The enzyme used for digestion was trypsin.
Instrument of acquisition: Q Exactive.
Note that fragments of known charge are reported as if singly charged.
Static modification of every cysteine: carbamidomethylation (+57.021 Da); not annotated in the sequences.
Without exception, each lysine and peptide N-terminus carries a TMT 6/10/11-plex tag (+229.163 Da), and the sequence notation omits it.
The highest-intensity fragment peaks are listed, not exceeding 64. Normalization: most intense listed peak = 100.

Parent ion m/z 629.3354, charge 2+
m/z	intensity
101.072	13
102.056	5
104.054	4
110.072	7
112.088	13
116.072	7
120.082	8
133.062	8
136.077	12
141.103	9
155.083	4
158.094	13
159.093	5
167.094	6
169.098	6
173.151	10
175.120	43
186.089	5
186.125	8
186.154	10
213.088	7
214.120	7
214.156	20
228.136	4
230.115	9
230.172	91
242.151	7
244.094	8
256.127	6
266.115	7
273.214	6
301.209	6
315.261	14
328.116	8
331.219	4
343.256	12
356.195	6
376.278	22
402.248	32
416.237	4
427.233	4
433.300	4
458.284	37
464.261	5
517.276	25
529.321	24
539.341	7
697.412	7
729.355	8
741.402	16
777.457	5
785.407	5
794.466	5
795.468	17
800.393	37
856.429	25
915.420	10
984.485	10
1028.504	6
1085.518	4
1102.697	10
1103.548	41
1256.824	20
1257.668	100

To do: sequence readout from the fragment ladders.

The neutral mass calculated from the precursor m/z 629.3354 and charge 2+ is 1256.656 Da.

y ladder (C-terminus first), start = water + proton (19.018):
y1 175.120: +156.102 = R
y3 402.248: +227.128 = a gap, perhaps A + R, or L/I + N, or Q + V
y4 517.276: +115.028 = D
y6 729.355: +212.079 = a gap, perhaps D + P
y7 800.393: +71.038 = A
y8 915.420: +115.027 = D
Gap from the last y ion to MH+: 342.24 = L/I with the terminal +229.16

The b-ion series, read from the N-terminus, with a start of 1.007 (one proton):
b1 343.256: +342.249 = L/I with the terminal +229.16
b2 458.284: +115.028 = D
b3 529.321: +71.037 = A
b5 741.402: +212.081 = a gap, perhaps D + P
b6 856.429: +115.027 = D
b7 984.485: +128.056 = Q
Delta (MH+ - H2O - last b): 255.17 = a gap, perhaps R + V

The complement of y 175.120 lies 99.07 from b 984.485: V

Combined: LDA[212.081]DQVR. These steps give only the mass of each gap. L stands for leucine or isoleucine, which have the same mass.

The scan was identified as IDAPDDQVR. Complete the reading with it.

212.081: PD, 212.080 by calculation
Peptide mass: 1256.656 Da (calculated).

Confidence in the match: 0.99
Fragment assignments: 175.120 = y1, 402.248 = y3, 517.276 = y4, 729.355 = y6, 800.393 = y7, 915.420 = y8, 343.256 = b1, 458.284 = b2, 529.321 = b3, 741.402 = b5, 856.429 = b6, 984.485 = b7, 158.094 = y1-NH3, 315.261 = a1, 1257.668 = p, 328.116 = internal PDD, 101.072 = Imm-Q, 112.088 = Imm-R-NH3, 230.172 = cleaved tag